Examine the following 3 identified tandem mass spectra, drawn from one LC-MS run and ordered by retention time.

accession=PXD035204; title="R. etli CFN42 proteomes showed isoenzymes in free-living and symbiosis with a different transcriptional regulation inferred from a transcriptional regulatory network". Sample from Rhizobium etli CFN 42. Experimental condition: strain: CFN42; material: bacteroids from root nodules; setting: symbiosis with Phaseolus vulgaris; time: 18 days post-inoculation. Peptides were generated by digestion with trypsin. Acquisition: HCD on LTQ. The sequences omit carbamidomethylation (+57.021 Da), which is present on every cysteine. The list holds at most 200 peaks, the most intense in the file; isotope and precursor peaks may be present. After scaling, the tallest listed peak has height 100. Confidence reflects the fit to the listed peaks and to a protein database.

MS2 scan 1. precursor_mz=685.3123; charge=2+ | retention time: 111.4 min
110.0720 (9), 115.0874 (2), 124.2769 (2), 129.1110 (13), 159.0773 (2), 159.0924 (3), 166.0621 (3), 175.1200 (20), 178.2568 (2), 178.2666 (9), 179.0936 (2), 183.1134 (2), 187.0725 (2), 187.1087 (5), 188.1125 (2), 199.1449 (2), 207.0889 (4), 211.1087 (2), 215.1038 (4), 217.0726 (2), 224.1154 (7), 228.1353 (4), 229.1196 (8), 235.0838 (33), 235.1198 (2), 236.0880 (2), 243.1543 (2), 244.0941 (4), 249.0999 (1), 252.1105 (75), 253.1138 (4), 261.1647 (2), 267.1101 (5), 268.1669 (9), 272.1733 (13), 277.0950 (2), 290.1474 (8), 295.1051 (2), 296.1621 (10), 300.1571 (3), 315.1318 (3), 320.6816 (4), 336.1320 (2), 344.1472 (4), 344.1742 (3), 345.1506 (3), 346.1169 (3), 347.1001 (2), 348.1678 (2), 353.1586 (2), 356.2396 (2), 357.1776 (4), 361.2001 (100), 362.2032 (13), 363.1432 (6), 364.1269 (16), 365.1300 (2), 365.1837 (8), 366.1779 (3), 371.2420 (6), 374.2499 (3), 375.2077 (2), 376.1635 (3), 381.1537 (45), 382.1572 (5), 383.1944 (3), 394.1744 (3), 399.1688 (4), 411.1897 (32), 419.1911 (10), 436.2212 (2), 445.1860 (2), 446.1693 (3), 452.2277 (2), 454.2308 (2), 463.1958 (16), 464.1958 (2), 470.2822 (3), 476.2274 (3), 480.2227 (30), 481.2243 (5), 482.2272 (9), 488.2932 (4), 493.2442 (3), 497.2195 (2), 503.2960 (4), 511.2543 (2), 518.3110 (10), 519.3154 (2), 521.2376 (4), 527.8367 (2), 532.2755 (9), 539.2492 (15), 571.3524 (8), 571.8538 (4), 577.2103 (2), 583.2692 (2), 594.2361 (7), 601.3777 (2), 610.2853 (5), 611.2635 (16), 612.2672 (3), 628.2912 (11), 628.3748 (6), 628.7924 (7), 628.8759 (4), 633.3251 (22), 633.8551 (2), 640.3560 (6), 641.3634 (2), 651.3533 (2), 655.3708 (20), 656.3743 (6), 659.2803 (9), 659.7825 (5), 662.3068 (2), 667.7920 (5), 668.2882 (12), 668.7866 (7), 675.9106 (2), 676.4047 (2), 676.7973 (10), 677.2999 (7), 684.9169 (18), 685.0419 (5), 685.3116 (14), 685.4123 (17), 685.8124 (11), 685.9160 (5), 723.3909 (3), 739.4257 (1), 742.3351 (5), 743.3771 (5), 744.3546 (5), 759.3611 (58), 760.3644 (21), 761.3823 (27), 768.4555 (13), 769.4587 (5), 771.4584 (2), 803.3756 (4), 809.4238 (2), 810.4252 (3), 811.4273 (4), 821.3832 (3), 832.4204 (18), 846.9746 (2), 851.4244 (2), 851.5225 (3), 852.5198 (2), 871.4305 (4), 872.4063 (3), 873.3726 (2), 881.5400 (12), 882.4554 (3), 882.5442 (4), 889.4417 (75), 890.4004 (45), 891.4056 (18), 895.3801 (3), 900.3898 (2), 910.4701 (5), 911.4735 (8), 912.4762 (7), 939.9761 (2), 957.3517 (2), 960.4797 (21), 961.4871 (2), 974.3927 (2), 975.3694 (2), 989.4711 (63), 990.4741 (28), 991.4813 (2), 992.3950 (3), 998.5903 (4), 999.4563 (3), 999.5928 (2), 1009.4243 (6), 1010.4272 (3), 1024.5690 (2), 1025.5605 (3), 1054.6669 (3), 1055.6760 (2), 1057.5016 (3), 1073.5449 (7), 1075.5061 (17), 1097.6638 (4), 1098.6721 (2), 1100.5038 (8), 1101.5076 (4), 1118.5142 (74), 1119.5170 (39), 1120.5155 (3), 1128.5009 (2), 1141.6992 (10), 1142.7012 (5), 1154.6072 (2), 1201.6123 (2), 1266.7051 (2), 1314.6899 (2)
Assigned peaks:
361.20	y2
252.11	b2
1118.51	y8
989.47	y7
759.36	y5
890.40	y6
381.15	b3
1119.52	y8 isotope
235.08	b2-NH3
480.22	b4
990.47	y7 isotope
760.36	y5 isotope
175.12	y1
891.41	y6 isotope
364.13	b3-NH3
463.20	b4-NH3
611.26	b5
685.31	prec++
362.20	y2 isotope
685.81	prec++ isotope
628.29	y9++
676.80	prec-NH3++
110.07	imm H
1100.50	y8-H2O
229.12	int(EV)
677.30	prec-NH3++ isotope
224.12	a2
594.24	b5-NH3
628.79	y9++ isotope
363.14	b3-H2O
1009.42	b8
382.16	b3 isotope
742.34	y5-NH3
481.22	b4 isotope
267.11	int(HE)
253.11	b2 isotope
399.17	int(PWD)
1101.51	y8-H2O isotope
344.17	y2-NH3
159.09	imm W
1120.52	y8 2nd isotope
612.27	b5 isotope
992.40	b8-NH3
1010.43	b8 isotope
476.23	y3
366.18	int(HEV)
452.23	a4
583.27	a5
497.22	int(HEVM)
464.20	b4-NH3 isotope
873.37	y6-NH3
991.48	y7 2nd isotope
662.31	y4
211.11	int(EV-H2O)
236.09	b2-NH3 isotope
348.17	int(HEV-H2O)
353.16	a3
365.13	b3-NH3 isotope
249.10	int(HE-H2O)
Proposed peptides:
* NHEVMPWDWR 99%
Modifications: none; Observed mass: 1368.610 Da

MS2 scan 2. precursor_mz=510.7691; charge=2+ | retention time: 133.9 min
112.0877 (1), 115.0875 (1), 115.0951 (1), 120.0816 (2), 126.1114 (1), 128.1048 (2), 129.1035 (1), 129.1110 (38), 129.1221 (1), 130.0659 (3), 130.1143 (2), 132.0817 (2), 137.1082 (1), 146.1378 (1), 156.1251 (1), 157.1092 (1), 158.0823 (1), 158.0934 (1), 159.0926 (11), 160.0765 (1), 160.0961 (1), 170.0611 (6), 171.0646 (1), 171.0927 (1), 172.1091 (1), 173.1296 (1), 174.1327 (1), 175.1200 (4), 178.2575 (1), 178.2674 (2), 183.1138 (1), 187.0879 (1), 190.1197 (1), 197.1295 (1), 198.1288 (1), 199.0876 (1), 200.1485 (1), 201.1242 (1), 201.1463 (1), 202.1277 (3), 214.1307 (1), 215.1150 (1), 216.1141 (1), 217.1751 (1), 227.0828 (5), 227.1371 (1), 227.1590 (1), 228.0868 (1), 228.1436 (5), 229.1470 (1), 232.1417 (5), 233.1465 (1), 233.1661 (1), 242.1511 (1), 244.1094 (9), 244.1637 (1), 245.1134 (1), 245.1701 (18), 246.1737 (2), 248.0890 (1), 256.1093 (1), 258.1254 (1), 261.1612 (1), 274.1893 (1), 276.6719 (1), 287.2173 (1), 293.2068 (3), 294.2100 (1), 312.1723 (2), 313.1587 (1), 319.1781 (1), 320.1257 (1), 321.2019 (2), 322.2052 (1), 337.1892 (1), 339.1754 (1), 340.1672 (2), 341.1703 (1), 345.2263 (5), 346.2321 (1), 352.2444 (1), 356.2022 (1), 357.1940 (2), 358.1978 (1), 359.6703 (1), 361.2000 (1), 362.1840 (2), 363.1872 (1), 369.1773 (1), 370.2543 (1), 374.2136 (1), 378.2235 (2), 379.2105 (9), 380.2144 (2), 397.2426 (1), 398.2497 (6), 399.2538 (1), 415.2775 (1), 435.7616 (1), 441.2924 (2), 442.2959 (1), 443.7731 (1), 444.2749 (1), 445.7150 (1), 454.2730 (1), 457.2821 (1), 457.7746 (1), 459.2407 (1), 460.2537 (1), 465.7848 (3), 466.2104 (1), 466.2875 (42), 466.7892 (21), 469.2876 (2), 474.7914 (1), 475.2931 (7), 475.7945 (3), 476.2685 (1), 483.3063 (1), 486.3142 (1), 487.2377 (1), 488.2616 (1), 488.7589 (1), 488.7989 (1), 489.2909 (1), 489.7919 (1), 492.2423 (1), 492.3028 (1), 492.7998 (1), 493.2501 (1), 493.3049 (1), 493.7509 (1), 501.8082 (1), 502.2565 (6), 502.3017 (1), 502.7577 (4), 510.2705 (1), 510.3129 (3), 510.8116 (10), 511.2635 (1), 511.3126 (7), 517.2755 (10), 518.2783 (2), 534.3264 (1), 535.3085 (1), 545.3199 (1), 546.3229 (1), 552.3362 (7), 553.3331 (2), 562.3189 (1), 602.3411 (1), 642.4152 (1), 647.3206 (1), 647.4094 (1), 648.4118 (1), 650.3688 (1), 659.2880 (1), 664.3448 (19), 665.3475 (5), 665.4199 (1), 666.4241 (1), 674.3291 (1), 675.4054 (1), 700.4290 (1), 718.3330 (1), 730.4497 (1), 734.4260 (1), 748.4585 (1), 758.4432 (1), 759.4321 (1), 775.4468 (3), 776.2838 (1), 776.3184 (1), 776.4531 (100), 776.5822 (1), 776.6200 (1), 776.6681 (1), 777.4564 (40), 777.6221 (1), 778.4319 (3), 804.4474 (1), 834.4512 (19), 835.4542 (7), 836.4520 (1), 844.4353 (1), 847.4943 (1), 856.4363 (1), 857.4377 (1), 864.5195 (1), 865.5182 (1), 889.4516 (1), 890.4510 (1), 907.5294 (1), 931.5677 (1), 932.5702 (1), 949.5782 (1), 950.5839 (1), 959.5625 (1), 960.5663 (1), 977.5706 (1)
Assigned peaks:
834.45	y8
664.34	y6
159.09	imm W
517.28	y5
244.11	b2
835.45	y8 isotope
502.26	prec-NH3++
665.35	y6 isotope
345.23	y3
502.76	prec-NH3++ isotope
175.12	y1
357.19	b3
518.28	y5 isotope
120.08	imm F
460.25	y4
158.09	y1-NH3
245.11	b2 isotope
160.10	imm W isotope
647.32	y6-NH3
346.23	y3 isotope
274.19	y2
358.20	b3 isotope
216.11	a2
112.09	imm R-NH3
157.11	y1-H2O
836.45	y8 2nd isotope
320.13	int(FGD)
Proposed peptides:
* WGLFGDAVR 99%
Modifications: none; Observed mass: 1019.524 Da

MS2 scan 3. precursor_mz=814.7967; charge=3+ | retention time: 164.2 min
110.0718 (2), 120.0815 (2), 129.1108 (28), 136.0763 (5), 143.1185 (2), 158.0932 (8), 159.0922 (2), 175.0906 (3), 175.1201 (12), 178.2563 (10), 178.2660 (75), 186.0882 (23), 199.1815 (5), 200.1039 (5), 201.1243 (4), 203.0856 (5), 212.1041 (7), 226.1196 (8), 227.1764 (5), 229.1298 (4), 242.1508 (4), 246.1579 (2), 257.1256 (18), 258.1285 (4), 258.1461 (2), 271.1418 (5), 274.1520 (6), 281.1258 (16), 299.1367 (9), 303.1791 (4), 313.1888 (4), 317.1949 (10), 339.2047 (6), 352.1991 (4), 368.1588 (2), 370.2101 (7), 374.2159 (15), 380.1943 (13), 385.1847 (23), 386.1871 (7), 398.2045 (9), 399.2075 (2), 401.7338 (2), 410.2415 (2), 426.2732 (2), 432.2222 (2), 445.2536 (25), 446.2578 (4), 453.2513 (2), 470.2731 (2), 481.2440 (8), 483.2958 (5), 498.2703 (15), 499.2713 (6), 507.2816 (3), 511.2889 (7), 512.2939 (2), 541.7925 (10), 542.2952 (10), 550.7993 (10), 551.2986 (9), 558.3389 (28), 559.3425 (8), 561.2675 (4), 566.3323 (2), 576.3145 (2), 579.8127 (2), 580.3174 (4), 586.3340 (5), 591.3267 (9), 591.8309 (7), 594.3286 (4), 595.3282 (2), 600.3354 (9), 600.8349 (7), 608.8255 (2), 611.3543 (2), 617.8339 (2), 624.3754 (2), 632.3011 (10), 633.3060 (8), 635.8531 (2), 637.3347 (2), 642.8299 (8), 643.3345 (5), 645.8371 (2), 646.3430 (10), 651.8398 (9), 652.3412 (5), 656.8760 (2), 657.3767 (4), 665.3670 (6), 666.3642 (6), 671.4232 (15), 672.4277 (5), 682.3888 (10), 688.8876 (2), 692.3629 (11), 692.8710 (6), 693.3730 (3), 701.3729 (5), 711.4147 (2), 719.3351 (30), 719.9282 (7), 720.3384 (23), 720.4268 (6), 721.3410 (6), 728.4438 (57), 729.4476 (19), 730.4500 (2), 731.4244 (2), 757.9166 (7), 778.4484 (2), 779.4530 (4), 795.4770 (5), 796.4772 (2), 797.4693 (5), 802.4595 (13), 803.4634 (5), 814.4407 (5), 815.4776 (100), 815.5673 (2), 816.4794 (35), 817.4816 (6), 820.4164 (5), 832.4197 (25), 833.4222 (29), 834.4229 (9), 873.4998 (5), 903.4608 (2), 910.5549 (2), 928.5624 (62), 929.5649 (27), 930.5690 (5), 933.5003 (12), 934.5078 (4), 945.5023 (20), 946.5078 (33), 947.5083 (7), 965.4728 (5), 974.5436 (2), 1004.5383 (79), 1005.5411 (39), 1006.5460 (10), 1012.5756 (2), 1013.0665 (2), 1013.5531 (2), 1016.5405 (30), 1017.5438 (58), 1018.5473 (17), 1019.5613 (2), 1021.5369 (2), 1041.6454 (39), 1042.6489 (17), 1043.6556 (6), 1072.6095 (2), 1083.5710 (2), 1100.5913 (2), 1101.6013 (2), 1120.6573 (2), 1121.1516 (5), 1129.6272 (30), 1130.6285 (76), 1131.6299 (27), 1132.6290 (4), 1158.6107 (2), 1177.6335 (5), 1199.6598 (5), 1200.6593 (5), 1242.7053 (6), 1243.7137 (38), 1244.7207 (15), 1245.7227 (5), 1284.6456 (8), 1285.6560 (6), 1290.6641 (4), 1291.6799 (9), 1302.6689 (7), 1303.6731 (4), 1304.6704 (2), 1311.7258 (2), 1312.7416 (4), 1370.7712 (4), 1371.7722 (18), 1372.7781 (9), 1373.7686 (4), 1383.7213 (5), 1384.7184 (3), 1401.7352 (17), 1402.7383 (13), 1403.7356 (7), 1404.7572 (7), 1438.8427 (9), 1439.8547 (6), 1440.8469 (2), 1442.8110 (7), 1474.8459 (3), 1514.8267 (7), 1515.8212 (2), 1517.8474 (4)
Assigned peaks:
1004.54	b10
928.56	y9
728.44	y7
1005.54	b10 isotope
1041.65	y10
558.34	y5
929.56	y9 isotope
445.25	y4
729.45	y7 isotope
1042.65	y10 isotope
1401.74	b15
374.22	y3
671.42	y6
1402.74	b15 isotope
175.12	y1
933.50	b9
692.36	b15-H2O++
542.30	b11-H2O++
1006.55	b10 2nd isotope
398.20	int(PGGSV)
299.14	int(PGGS)
1438.84	y15
651.84	b14++
642.83	b14-H2O++
226.12	int(APG)
559.34	y5 isotope
158.09	y1-NH3
511.29	int(PGGSVI)
719.93	y15++
1302.67	b14
1403.74	b15 2nd isotope
212.10	int(PGG)
1514.83	b16
757.92	b16++
692.87	b15-H2O++ isotope
720.43	y15++ isotope
1439.85	y15 isotope
339.20	int(PQL)
1043.66	y10 2nd isotope
930.57	y9 2nd isotope
797.47	y8-H2O
643.33	b14-H2O++ isotope
701.37	b15++
820.42	b8
1383.72	b15-H2O
652.34	b14++ isotope
271.14	int(AAQ)
672.43	y6 isotope
203.09	b2
446.26	y4 isotope
303.18	y2
313.19	int(QLA)
934.51	b9 isotope
1303.67	b14 isotope
175.09	a2
693.37	b15-H2O++ 2nd isotope
1384.72	b15-H2O isotope
1304.67	b14 2nd isotope
1515.82	b16 isotope
910.55	y9-H2O
711.41	y7-NH3
258.15	int(LSG)
399.21	int(PGGSV) isotope
579.81	b12++
410.24	int(APQL)
512.29	int(PGGSVI) isotope
110.07	imm H
1120.66	y23++
1158.61	b12
730.45	y7 2nd isotope
1440.85	y15 2nd isotope
Proposed peptides:
* MAPQLAAHLAPGGSVILSGILAAQR 99%
Modifications: none; Observed mass: 2441.368 Da